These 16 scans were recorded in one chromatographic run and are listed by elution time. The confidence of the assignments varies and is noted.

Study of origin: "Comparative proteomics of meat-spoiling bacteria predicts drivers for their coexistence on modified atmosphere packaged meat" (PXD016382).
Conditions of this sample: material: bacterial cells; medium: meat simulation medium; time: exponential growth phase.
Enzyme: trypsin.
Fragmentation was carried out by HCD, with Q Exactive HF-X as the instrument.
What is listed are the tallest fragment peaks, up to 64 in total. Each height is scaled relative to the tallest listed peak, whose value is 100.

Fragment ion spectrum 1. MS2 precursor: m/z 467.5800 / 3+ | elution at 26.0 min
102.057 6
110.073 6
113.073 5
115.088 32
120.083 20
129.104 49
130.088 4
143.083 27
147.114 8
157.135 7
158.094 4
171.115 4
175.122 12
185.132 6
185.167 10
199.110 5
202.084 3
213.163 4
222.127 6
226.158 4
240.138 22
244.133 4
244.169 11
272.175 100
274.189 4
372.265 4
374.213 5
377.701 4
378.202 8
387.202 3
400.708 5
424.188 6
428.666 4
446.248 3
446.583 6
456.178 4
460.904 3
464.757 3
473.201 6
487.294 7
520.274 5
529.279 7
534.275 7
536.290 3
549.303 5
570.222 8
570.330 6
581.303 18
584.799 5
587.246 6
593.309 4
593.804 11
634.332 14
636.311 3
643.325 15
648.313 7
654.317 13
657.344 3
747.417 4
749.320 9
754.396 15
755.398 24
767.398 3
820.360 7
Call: [-17.0265]-QKPTSEIM[+15.9949]DKPK - confident
Calculated mass: 1399.7017 Da
Precursor neutral mass: 1399.718 Da
Fragment ions: y1 +K (147.114); y2 +P (244.169); y3 +K (372.265); y4 +D (487.294); y5 +M[+15.9949] (634.332); y6 +I (747.417); y6^2 (374.213); y10^2 (581.303); b2 +[-17.0265]-QK (240.138); b6 (654.317); b7 +I (767.398); y1-H2O (129.104); y1-NH3 (130.088); y2-H2O (226.158); y5-CH4SO (570.330); y10-CH4SO^2 (549.303); b2-H2O (222.127); b6-H2O (636.311); prec-CH4SO^3 (446.248); Imm-E (102.057)

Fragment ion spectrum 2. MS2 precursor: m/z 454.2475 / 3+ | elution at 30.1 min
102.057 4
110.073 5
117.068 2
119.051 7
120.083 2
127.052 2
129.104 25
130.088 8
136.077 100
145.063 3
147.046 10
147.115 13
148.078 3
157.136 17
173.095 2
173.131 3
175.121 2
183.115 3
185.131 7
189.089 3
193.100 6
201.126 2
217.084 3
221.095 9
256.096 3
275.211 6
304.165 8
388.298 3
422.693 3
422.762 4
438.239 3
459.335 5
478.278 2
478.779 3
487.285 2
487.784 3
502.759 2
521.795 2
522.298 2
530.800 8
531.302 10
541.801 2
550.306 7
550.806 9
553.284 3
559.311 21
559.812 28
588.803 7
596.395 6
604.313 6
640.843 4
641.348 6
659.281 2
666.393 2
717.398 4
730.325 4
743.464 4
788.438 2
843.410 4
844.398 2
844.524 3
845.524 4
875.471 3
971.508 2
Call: ALATESAIGKDER - fairly confident
Calculated mass: 1359.6994 Da
Precursor neutral mass: 1359.721 Da
Fragment ions: y1 +R (175.121); y2 +E (304.165); y5 +GKD (604.313); y6 +I (717.398); y7 +A (788.438); y8 +S (875.471); y8^2 (438.239); y9^2 +E (502.759); y10^2 +T (553.284); y11^2 +A (588.803); b2 +AL (185.131); a2 (157.136); Imm-E (102.057)

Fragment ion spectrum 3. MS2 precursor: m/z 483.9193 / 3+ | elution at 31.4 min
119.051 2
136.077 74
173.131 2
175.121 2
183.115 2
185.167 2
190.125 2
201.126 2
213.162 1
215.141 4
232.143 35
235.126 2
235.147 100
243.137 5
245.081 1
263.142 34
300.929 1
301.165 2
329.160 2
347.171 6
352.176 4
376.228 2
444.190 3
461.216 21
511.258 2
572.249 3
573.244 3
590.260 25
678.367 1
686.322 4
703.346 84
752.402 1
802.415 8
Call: EVTVDEVNAAM[+15.9949]KK - tentative
Precursor neutral mass: 1448.736 Da
Fragment ions: y6 (678.367); y9^2 +DEV (511.258); a2 (201.126)

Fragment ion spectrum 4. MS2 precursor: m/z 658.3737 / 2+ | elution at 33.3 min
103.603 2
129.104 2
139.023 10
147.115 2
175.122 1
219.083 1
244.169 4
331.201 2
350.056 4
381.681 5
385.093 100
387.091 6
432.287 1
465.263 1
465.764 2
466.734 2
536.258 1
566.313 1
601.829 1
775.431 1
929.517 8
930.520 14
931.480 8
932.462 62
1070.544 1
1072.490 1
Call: LANNKLDDVSVK - fairly confident
Calculated mass: 1314.7143 Da
Precursor neutral mass: 1314.733 Da
Fragment ions: y1 +K (147.115); y4 +VSV (432.287); y7 +LDD (775.431); y10^2 +NNK (566.313); y11^2 +A (601.829); y1-H2O (129.104)

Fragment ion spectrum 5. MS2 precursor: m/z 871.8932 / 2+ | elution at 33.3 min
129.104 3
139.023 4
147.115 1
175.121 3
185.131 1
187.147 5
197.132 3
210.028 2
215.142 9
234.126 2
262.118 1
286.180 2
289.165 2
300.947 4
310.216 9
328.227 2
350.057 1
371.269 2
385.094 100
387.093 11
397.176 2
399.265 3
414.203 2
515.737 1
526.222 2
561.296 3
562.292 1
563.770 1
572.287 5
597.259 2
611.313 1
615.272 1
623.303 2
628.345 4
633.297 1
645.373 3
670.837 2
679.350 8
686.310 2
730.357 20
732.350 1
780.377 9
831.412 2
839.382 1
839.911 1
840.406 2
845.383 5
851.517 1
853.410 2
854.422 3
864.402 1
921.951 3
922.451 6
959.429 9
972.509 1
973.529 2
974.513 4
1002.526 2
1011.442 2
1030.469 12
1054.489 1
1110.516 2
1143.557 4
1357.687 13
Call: NFDQQVM[+15.9949]SSEPTSEK - fairly confident
Calculated mass: 1741.7465 Da
Precursor neutral mass: 1741.772 Da
Fragment ions: y1 +K (147.115); y5 (561.296); y8 +SSE (864.402); y9 +M[+15.9949] (1011.442); y10 +V (1110.516); b2 +NF (262.118); b6 (732.350); y1-H2O (129.104); a2 (234.126)

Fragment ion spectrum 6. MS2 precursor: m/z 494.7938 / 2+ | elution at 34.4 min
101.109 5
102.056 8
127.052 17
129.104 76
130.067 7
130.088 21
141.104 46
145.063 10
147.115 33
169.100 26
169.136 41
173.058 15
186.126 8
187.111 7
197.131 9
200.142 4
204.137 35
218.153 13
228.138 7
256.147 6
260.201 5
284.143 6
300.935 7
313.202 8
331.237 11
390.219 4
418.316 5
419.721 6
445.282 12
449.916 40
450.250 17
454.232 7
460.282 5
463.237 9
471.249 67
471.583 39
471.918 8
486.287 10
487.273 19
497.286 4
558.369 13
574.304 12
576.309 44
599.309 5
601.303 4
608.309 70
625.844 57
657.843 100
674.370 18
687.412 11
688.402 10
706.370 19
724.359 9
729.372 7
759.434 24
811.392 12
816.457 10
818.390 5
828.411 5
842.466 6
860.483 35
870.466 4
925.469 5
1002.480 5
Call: KTALDEALK - fairly confident
Calculated mass: 987.5601 Da
Precursor neutral mass: 987.573 Da
Fragment ions: y1 +K (147.115); y2 +L (260.201); y3 +A (331.237); y4 +E (460.282); y6 +LD (688.402); y7 +A (759.434); y8 +T (860.483); b8 (842.466); y1-H2O (129.104); y1-NH3 (130.088); b5-H2O^2 (256.147); a1 (101.109); Imm-E (102.056)
Looks chimeric with: GDEEINIAK, 2+, precursor 494.76. Ions: b2 (173.058); y2 (218.153); y4 (445.282); y5 (558.369); y6 (687.412); y7 (816.457)

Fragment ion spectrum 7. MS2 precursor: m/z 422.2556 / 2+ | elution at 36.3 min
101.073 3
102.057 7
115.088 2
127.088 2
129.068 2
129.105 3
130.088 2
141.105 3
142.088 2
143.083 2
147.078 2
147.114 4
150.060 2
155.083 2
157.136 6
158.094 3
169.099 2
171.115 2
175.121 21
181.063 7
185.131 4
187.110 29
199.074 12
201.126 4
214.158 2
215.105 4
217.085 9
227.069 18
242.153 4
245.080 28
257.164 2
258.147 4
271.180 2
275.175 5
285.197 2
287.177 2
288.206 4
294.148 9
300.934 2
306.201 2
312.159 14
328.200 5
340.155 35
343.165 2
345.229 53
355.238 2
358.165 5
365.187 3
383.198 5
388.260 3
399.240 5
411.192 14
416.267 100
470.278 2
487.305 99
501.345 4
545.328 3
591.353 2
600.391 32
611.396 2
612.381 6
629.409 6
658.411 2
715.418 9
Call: DVQLIQK - fairly confident
Calculated mass: 842.4862 Da
Precursor neutral mass: 842.497 Da
Fragment ions: y1 +K (147.114); y2 +Q (275.175); y3 +I (388.260); y4 +L (501.345); y5 +Q (629.409); b2 +DV (215.105); b3 +Q (343.165); y1-H2O (129.105); y1-NH3 (130.088); y2-H2O (257.164); y2-NH3 (258.147); y5-NH3 (612.381); a2 (187.110); Imm-Q (101.073)
Looks chimeric with: EDLAAGIR, 2+, precursor 422.74. Ions: y1 (175.121); b2 (245.080); y2 (288.206); y3 (345.229); b3 (358.165); y4 (416.267); y5 (487.305); y6 (600.391); y7 (715.418)

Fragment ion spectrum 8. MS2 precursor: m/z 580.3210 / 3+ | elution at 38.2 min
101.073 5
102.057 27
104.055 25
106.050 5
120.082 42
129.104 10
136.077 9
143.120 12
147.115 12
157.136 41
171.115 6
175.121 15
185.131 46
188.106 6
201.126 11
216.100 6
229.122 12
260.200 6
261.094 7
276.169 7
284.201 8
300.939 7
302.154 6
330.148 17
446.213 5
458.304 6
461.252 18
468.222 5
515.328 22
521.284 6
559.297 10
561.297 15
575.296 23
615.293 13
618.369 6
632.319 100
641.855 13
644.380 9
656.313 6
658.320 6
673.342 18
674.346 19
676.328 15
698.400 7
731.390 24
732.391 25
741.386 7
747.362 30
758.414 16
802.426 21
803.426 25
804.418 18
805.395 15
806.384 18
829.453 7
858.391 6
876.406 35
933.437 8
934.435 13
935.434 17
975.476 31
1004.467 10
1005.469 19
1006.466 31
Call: NTQILQATNHATLTGR - fairly confident
Calculated mass: 1737.9122 Da
Precursor neutral mass: 1737.941 Da
Fragment ions: y1 +R (175.121); y6 (618.369); y10^2 (521.284); y12^2 +LQ (641.855); y13^2 +I (698.400); b2 +NT (216.100); b10^2 (561.297); a2 (188.106); Imm-Q (101.073)
Looks chimeric with: KGEMINMEAVGNGQTR, 3+, precursor 578.95. Ions: y2 (276.169); b4 (446.213); y4 (461.252); b5 (559.297); y5 (575.296); y6 (632.319); b6 (673.342); y7 (731.390); y8 (802.426); b9 (1004.467)

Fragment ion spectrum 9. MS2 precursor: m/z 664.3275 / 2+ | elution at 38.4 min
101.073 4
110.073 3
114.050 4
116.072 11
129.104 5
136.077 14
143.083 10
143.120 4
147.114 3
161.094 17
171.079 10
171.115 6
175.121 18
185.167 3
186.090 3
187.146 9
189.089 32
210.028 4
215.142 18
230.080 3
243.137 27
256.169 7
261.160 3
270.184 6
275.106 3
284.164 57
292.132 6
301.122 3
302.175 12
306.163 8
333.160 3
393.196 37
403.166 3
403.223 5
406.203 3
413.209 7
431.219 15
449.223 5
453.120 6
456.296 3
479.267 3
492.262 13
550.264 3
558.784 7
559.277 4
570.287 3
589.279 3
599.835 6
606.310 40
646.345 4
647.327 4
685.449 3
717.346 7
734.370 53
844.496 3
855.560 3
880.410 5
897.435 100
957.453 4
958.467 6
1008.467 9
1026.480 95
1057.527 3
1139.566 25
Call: STIEYQNVSMR - confident
Calculated mass: 1326.6238 Da
Precursor neutral mass: 1326.640 Da
Fragment ions: y1 +R (175.121); y2 +M (306.163); y3 +S (393.196); y4 +V (492.262); y5 +N (606.310); y6 +Q (734.370); y7 +Y (897.435); y7^2 (449.223); y8 +E (1026.480); y9 +I (1139.566); y9^2 (570.287); b2 +ST (189.089); b3 +I (302.175); b4 +E (431.219); y5-NH3 (589.279); y6-NH3 (717.346); y7-NH3 (880.410); y8-H2O (1008.467); b2-H2O (171.079); b3-H2O (284.164); b4-H2O (413.209); a2 (161.094); a4 (403.223); TI-CO internal (187.146); TI internal (215.142); IE internal (243.137); YQ internal (292.132); IEY internal (406.203); Imm-Q (101.073); Imm-Y (136.077)

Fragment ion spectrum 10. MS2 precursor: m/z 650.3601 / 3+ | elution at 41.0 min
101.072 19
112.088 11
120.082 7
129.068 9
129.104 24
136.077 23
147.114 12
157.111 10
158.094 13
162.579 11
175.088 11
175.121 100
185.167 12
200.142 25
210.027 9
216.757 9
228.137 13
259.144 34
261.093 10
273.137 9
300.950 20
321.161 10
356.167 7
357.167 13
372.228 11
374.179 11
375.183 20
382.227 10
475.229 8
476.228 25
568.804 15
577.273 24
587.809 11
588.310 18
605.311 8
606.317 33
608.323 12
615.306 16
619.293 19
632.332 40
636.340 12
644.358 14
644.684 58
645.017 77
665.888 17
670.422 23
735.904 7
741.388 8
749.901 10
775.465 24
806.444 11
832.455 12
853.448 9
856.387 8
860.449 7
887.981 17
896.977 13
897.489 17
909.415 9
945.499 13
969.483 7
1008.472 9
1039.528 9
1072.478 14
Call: REGFELQASRPQVIYR - confident
Calculated mass: 1948.0279 Da
Precursor neutral mass: 1948.058 Da
Fragment ions: y1 +R (175.121); y6 (775.465); y11^2 (665.888); y14^2 +GFE (832.455); y15^2 +E (896.977); b5 (619.293); b7 +LQ (860.449); b10^2 +ASR (587.809); b11^2 +P (636.340); b13^2 +QV (749.901); b14^2 +I (806.444); b15^2 +Y (887.981); y1-H2O (157.111); y1-NH3 (158.094); y2-NH3 (321.161); b13-NH3^2 (741.388); prec-H2O^3 (644.358); prec-NH3^3 (644.684); RPQ internal (382.227); Imm-Q (101.072); Imm-R-NH3 (112.088); Imm-F (120.082); Imm-Y (136.077); prec-NH3^3+i (645.017)

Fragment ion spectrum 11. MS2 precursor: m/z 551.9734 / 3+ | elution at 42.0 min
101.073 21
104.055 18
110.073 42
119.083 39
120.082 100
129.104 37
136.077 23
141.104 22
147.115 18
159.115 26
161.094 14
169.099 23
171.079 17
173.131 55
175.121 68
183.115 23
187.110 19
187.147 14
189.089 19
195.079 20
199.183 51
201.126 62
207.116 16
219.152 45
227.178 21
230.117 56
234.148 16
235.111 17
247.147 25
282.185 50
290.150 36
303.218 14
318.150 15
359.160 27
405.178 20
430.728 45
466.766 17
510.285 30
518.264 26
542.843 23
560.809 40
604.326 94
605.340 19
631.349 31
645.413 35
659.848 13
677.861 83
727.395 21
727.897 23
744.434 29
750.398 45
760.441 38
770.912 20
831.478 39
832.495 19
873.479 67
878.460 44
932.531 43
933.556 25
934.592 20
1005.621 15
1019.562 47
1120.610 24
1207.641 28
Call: LSVFSTSTADQTIKR - confident
Calculated mass: 1652.8733 Da
Precursor neutral mass: 1652.898 Da
Fragment ions: y1 +R (175.121); y2 +K (303.218); y5 +QTI (645.413); y6 +D (760.441); y7 +A (831.478); y8 +T (932.531); y8^2 (466.766); y9 +S (1019.562); y9^2 (510.285); y10 +T (1120.610); y10^2 (560.809); y11 +S (1207.641); y11^2 (604.326); y12^2 +F (677.861); y13^2 +V (727.395); y14^2 +S (770.912); b2 +LS (201.126); b2-H2O (183.115); b3-H2O (282.185); a2 (173.131); SV-CO internal (159.115); ST-CO internal (161.094); SV-H2O internal (169.099); ST-H2O internal (171.079); SV internal (187.110); ST internal (189.089); FS-CO internal (207.116); VF-CO internal (219.152); FS internal (235.111); VF internal (247.147); Imm-Q (101.073); Imm-F (120.082); y13^2+i (727.897)
Looks chimeric with: TQELLIDDR, 2+, precursor 551.80. Ions: b2 (230.117); y2 (290.150); b3 (359.160); y3 (405.178); y4 (518.264); y5 (631.349); y6 (744.434); y7 (873.479)

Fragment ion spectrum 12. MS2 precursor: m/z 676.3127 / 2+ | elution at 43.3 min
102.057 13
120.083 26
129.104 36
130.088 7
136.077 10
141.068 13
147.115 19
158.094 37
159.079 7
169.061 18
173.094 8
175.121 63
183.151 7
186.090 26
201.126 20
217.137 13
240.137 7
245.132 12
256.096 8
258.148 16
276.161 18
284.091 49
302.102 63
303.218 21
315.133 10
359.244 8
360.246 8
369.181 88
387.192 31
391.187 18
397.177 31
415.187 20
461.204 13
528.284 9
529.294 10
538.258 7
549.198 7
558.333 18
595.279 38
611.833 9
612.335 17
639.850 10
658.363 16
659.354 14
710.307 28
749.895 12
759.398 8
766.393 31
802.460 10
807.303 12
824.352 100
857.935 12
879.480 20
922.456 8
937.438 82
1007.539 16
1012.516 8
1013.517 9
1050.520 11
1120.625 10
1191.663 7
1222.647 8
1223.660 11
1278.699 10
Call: EGDIINDGFDEK - confident
Calculated mass: 1350.5939 Da
Precursor neutral mass: 1350.611 Da
Fragment ions: y1 +K (147.115); y2 +E (276.161); y3 +D (391.187); y4 +F (538.258); y5 +G (595.279); y6 +D (710.307); y7 +N (824.352); y8 +I (937.438); y9 +I (1050.520); b3 +EGD (302.102); b4 +I (415.187); y1-H2O (129.104); y1-NH3 (130.088); y2-H2O (258.148); b2-H2O (169.061); b3-H2O (284.091); b4-H2O (397.177); a1 (102.057); a2 (159.079); a4 (387.192); Imm-F (120.083)
Looks chimeric with: NAETDGYSALQLGYQDKR, 3+, precursor 677.00. Ions: y1 (175.121); b2 (186.090); y2 (303.218); b3 (315.133); y6 (766.393); y7 (879.480); y8 (1007.539); y9 (1120.625); y10 (1191.663); y11 (1278.699)

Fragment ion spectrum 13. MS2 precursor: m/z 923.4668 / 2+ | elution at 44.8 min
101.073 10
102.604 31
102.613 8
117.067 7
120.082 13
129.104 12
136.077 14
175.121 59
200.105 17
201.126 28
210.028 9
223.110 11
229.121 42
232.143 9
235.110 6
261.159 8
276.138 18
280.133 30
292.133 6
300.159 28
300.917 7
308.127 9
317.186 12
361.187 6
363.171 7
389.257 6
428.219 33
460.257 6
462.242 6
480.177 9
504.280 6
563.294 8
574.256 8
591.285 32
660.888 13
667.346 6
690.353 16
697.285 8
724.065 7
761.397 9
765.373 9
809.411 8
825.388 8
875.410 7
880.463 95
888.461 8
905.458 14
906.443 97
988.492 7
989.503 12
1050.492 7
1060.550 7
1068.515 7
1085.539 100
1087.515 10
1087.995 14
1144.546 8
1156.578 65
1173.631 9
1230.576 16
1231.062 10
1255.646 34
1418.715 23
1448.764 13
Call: DLAQYVAPGYTYDKNK - confident
Calculated mass: 1844.8945 Da
Precursor neutral mass: 1844.919 Da
Fragment ions: y2 +NK (261.159); y3 +K (389.257); y4 +D (504.280); y5 +Y (667.346); y8 +GYT (988.492); y9 +P (1085.539); y10 +A (1156.578); y11 +V (1255.646); y12 +Y (1418.715); y14^2 +AQ (809.411); b2 +DL (229.121); b3 +A (300.159); b4 +Q (428.219); b5 +Y (591.285); b6 +V (690.353); b7 +A (761.397); y1-H2O (129.104); y9-NH3 (1068.515); y13-NH3^2 (765.373); b5-NH3 (574.256); a2 (201.126); a5 (563.294); AQ internal (200.105); QY internal (292.133); AQY internal (363.171); AQYV internal (462.242); Imm-Q (101.073); Imm-Y (136.077)

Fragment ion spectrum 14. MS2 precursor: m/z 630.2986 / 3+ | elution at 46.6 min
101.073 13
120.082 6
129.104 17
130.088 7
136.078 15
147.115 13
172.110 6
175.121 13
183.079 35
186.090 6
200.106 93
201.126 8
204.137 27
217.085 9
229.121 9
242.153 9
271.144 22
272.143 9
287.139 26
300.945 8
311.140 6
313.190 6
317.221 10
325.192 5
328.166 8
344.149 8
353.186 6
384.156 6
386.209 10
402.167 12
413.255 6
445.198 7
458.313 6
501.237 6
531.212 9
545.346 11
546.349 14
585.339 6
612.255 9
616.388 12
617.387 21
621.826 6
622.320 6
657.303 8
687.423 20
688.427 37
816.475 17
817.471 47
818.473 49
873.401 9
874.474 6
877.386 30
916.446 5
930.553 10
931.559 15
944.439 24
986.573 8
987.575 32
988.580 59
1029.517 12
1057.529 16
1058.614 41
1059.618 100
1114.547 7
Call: QQHGFIDSVGYDMYTK - tentative
Precursor neutral mass: 1887.874 Da
Fragment ions: y1 +K (147.115); y5 (657.303); y7 +GY (877.386); y1-H2O (129.104); y1-NH3 (130.088); y6-NH3^2 (402.167); a1 (101.073); Imm-F (120.082); Imm-Y (136.078)

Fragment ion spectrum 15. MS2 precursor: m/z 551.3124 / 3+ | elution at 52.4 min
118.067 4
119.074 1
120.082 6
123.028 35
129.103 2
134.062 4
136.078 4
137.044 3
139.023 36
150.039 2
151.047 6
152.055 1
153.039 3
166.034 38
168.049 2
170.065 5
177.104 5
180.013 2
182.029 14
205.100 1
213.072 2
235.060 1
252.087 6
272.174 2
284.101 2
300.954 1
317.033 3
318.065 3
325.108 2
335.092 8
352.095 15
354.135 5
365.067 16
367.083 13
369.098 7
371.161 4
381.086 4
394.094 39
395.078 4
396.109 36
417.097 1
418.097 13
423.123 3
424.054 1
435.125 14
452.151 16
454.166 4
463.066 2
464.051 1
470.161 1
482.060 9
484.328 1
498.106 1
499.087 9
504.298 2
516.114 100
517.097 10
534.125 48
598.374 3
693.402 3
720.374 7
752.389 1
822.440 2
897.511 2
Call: KVGMIFQSYNLVPR - tentative
Precursor neutral mass: 1650.915 Da
Fragment ions: y2 +PR (272.174); y4 +LV (484.328); y5 +N (598.374); Imm-F (120.082); Imm-Y (136.078)

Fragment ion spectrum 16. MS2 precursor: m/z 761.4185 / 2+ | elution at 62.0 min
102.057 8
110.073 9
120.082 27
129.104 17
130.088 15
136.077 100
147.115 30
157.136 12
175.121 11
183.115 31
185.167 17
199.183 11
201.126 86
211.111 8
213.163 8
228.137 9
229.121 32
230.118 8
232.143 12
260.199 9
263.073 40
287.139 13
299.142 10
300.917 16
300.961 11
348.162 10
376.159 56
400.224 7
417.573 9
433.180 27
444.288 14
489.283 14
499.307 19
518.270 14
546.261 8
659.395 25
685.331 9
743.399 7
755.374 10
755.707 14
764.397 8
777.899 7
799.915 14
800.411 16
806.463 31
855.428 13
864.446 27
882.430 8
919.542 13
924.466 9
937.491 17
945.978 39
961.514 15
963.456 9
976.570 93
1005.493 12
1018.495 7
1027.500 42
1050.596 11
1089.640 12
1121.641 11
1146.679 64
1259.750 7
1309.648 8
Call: M[+15.9949]DIGIGLFGLGTVGR - confident
Calculated mass: 1520.8021 Da
Precursor neutral mass: 1520.822 Da
Fragment ions: y1 +R (175.121); y2 +G (232.143); y5 +GTV (489.283); y7 +GL (659.395); y8 +F (806.463); y9 +L (919.542); y10 +G (976.570); y12 +GI (1146.679); y13 +I (1259.750); b2 +M[+15.9949]D (263.073); b3 +I (376.159); b4 +G (433.180); b5 +I (546.261); a3 (348.162); a5 (518.270); GIG internal (228.137); Imm-F (120.082)